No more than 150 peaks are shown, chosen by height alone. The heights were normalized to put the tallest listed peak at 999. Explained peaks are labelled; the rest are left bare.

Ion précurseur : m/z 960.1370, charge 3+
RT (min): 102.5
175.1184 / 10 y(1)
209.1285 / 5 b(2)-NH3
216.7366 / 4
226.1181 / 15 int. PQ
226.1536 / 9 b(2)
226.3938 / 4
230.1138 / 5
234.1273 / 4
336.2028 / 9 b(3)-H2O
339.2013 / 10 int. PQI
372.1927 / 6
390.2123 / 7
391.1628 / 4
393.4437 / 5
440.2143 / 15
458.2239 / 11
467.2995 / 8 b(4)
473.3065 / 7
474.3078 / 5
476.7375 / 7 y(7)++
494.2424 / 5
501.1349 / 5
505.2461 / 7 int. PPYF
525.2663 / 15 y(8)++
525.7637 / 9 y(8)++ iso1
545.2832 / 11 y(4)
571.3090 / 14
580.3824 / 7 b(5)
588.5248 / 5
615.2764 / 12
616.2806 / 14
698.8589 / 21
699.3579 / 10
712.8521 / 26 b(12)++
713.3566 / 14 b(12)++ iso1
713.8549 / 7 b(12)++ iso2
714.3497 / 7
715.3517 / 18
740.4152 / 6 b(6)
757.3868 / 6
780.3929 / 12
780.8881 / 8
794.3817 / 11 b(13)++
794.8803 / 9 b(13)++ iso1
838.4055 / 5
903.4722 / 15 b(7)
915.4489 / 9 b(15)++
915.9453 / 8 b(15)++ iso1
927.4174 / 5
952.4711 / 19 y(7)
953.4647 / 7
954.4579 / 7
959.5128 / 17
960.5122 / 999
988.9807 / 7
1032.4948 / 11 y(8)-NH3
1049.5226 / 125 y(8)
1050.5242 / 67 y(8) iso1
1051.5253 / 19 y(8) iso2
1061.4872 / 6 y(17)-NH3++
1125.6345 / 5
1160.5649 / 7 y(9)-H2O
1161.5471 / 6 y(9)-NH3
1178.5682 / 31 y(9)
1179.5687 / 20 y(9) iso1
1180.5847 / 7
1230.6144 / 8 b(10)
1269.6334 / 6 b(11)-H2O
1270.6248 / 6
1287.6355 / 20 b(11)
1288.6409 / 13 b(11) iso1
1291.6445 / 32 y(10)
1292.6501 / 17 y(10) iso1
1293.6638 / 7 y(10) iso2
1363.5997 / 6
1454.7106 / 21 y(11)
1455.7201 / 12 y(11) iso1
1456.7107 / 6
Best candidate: KPQIIC[+57.0215]YPETGHYIEPPYFPLC[+57.0215]R
P(correct): 99%
Molecular formula: C134H196N32O35S2
Calculated mass: 2877.3982 Da
Intensity explained: 34%
Bond coverage: 14 of 22
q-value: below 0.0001

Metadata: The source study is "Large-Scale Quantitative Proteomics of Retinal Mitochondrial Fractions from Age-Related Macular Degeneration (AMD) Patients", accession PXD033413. Organism of origin: Homo sapiens. Recorded for this sample: material: retinal pigment epithelium, organelle-enriched fraction; clinical group: no AMD (Minnesota Grading System stage 1). The digestion used trypsin. Mass spectrometer used: Orbitrap Fusion Lumos.